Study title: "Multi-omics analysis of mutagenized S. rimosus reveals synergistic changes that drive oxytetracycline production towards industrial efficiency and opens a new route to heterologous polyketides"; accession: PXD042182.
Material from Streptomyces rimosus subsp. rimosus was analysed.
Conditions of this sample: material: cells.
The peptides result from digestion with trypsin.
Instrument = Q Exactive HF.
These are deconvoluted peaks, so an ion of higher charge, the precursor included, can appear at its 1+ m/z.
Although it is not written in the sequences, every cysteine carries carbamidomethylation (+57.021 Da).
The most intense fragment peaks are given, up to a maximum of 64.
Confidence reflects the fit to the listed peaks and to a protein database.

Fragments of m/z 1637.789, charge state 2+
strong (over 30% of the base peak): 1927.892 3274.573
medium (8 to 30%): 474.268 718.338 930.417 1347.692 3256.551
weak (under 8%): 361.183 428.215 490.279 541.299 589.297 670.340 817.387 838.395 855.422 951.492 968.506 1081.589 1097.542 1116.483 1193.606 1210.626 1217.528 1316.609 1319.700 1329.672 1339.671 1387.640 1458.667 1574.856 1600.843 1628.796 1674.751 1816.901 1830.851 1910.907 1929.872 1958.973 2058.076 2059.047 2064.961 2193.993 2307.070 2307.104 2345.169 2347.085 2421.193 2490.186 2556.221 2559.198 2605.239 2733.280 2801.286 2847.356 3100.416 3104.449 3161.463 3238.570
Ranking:
#1 IGAGEIENALLEHPGVSEAAVTGEPDEDLGER | very strong
Modifications: none | Elemental formula: C138H220N38O54 | Monoisotopic mass: 3273.5637 Da | Intensity explained: 87% | Cleavages seen: 22 of 31 | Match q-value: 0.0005 | Protein: Long-chain-fatty-acid--CoA ligase (lcfB7, A0ABY3ZCG6) | Location: 393-424 | Protein's organism: Streptomyces rimosus | Measured neutral mass: 3273.563 Da | Residues whose order the peaks leave open: A3-E5, N8-A9, G15-V16, S17-E18, G23-E24, P25-D26, G30-R32
Explained peaks: [(3274.573, "parent"), (1927.892, "y19"), (1347.692, "b13"), (474.268, "y4"), (930.417, "y8"), (718.338, "y6"), (1217.528, "y11"), (2193.993, "y21"), (2345.169, "b24"), (2064.961, "y20"), (1674.751, "y16"), (2801.286, "b28"), (1319.700, "a13"), (1210.626, "b12"), (968.506, "b10"), (1458.667, "y14"), (855.422, "b9"), (2307.070, "y22"), (2605.239, "y25"), (1116.483, "y10"), (1628.796, "parent-H2O(2+)"), (1387.640, "y13"), (1316.609, "y12"), (1816.901, "b18"), (2058.076, "b21"), (838.395, "b9-NH3"), (1830.851, "y18"), (1958.973, "b20"), (589.297, "y5"), (1329.672, "b13-H2O"), (1081.589, "b11"), (1600.843, "b16"), (2847.356, "y27"), (428.215, "b5"), (1193.606, "b12-NH3"), (3161.463, "y31"), (951.492, "b10-NH3"), (361.183, "y3"), (541.299, "b6"), (3104.449, "y30"), (670.340, "b7")]